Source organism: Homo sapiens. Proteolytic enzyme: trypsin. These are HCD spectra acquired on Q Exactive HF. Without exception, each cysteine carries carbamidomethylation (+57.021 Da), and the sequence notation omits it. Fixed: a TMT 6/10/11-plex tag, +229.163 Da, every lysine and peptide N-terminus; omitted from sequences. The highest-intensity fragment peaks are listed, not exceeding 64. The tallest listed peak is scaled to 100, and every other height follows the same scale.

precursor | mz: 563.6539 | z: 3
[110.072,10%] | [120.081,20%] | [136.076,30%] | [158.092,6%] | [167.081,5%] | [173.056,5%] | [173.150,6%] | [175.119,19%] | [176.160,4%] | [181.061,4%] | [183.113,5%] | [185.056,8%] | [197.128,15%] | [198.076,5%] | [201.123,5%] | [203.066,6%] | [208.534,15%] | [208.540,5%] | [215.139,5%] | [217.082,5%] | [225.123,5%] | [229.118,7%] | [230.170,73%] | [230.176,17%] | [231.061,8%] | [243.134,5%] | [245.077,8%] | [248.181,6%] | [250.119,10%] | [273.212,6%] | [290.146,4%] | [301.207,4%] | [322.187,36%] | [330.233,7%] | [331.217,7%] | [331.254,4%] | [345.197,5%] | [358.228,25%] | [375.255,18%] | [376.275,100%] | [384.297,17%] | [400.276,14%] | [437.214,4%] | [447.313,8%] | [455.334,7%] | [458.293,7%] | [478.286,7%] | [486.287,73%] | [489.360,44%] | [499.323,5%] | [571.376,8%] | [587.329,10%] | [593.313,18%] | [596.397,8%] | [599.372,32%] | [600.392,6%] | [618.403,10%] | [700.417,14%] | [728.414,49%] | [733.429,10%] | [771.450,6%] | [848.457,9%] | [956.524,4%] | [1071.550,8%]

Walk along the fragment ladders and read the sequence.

The 3+ precursor ion, m/z 563.6539, has neutral mass 1687.940 Da.

y ions, from the C-terminus, starting at water plus a proton (19.018):
y1 376.275: +357.257 = K(+229.16)
y2 489.360: +113.085 = L/I
y3 618.403: +129.043 = E
y4 733.429: +115.026 = D
y5 848.457: +115.028 = D
Gap from the last y ion to MH+: 840.49 = a gap, left open

b ladder, starting at 1.007 for a proton, read from the N-terminus:
b1 358.228: +357.221 = Q with the terminal +229.16
b2 486.287: +128.059 = Q
b3 599.372: +113.085 = L/I
b4 728.414: +129.042 = E
b6 956.524: +228.110 = perhaps D + L/I, or E + V, or M + P (order unknown)
b7 1071.550: +115.026 = D
Step from the final b ion to the whole peptide (MH+ - H2O): 599.39 = a gap, left open

From b 728.414, y 848.457 and the neutral mass: 113.08 = L/I

Answer: the peptide is QQLELDDELK, with calculated mass 1687.940 Da. These steps cannot tell L from I.

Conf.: high
Fragment ions: 201.123 (int(LD-CO)) | 203.066 (int(DD-CO)) | 215.139 (int(LE-CO)) | 217.082 (int(DE-CO)) | 225.123 (int(LE-H2O)) | 229.118 (int(LD)) | 230.170 (tag ion) | 231.061 (int(DD)) | 243.134 (int(LE)) | 245.077 (int(DE)) | 330.233 (a1) | 358.228 (b1) | 376.275 (y1) | 458.293 (a2) | 486.287 (b2) | 489.360 (y2) | 571.376 (a3) | 599.372 (b3) | 600.392 (y3-H2O) | 618.403 (y3) | 700.417 (a4) | 728.414 (b4) | 733.429 (y4) | 848.457 (y5) | 956.524 (b6) | 1071.550 (b7)